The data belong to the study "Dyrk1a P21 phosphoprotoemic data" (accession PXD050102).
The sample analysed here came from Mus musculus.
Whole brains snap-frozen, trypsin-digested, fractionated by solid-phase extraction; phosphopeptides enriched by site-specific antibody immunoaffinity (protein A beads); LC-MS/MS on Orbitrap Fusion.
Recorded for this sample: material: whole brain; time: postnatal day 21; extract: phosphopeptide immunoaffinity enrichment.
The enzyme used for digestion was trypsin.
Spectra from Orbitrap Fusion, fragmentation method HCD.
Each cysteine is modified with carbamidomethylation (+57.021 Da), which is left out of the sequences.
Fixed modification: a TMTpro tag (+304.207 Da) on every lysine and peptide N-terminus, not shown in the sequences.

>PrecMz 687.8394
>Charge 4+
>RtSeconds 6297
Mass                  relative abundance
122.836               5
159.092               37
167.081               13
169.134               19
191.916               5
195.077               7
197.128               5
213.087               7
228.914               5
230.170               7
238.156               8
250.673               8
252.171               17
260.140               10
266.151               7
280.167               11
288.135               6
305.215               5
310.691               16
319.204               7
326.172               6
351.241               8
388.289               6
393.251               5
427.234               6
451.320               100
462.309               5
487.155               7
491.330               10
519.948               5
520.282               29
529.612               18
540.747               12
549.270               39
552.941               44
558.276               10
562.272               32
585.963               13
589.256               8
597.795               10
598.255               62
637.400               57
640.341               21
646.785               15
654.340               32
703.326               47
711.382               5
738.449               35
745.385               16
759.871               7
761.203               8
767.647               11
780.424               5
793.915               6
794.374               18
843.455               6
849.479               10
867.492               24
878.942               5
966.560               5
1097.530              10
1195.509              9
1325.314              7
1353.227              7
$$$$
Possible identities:
- HRGS[Phospho]EEDPLLS[Phospho]PVETWK | 99%
Calculated monoisotopic mass: 2747.3218 Da
Explained intensity: 62%
Cleavages seen: 10 of 16
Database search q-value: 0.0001
Stretches of unproven order: H1-E6, S11-P12
Ions assigned: 159.092 -> imm W, 169.134 -> PV-CO internal, 197.128 -> PV internal, 213.087 -> DP internal, 260.140 -> TW-CO internal, 288.135 -> TW internal, 305.215 -> cleaved tag, 310.691 -> y2-NH3++, 319.204 -> y2++, 326.172 -> DPL internal, 427.234 -> b5-H3PO4++, 451.320 -> y1+, 540.747 -> b6++, 549.270 -> b7-H3PO4++, 589.256 -> b7-H2O++, 597.795 -> b8-H3PO4++, 598.255 -> b7++, 637.400 -> y2+, 646.785 -> b8++, 654.340 -> b9-H3PO4++, 703.326 -> b9++, 738.449 -> y3+, 759.871 -> b10++, 794.374 -> b11-H3PO4++, 849.479 -> y4-H2O+, 867.492 -> y4+, 966.560 -> y5+, 1097.530 -> b7-H3PO4+, 1195.509 -> b7+